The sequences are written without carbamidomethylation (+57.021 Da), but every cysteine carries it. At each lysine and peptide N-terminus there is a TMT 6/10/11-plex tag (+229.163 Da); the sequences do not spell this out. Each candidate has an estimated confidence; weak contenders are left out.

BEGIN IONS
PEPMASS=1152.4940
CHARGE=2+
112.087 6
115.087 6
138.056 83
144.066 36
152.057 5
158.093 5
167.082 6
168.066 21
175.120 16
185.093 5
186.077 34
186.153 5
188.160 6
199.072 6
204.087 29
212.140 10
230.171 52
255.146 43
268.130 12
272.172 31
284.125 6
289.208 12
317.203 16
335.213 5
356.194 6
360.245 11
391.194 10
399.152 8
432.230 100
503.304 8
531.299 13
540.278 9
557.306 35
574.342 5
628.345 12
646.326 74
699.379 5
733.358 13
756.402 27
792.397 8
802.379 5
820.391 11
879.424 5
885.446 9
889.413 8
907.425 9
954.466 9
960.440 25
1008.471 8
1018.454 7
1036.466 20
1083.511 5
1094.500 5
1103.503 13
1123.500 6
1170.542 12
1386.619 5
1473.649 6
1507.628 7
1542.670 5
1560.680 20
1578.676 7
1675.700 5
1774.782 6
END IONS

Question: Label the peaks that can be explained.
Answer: imm R-NH3 = 112.087 | y(1)-NH3 = 158.093 | internal PS-H2O = 167.082 | y(1) = 175.120 | internal PS = 185.093 | tag ion = 230.171 | y(2)-NH3 = 255.146 | y(2) = 272.172 | a(1) = 289.208 | b(1) = 317.203 | y(3)-NH3 = 356.194 | b(2) = 432.230 | a(3) = 503.304 | b(3) = 531.299 | y(5)-NH3 = 540.278 | y(5) = 557.306 | y(6) = 628.345 | b(4) = 646.326 | y(7) = 699.379 | b(5) = 733.358 | y(8) = 756.402 | a(6) = 792.397 | b(6)-H2O = 802.379 | b(6) = 820.391 | a(7) = 879.424 | y(9) = 885.446 | b(7)-H2O = 889.413 | b(7) = 907.425 | y(10)-H3PO4 = 954.466 | a(8) = 1008.471 | b(8)-H2O = 1018.454 | b(8) = 1036.466 | y(11)-H3PO4 = 1083.511 | p-H3PO4(2+) = 1103.503 | b(9) = 1123.500 | y(12)-H3PO4 = 1170.542 | y(14)-H3PO4 = 1386.619 | y(15)-H3PO4 = 1473.649 | b(13)-H3PO4 = 1507.628 | y(16)-H3PO4 = 1560.680 | b(14)-H3PO4 = 1578.676 | y(17)-H3PO4 = 1675.700 | y(18)-H3PO4 = 1774.782

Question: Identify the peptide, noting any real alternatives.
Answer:
- SDVDSSSESES(+79.97)EGAAPSTPR | 0.98

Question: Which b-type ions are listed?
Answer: b1, b2, b3, b4, b5, b6, b7, b8 and b9.

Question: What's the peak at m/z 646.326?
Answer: You are looking at b(4) at m/z 646.326, which corresponds to the first 4 residues (SDVD), charge 1+.

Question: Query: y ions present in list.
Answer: y1, y2, y5, y6, y7, y8 and y9.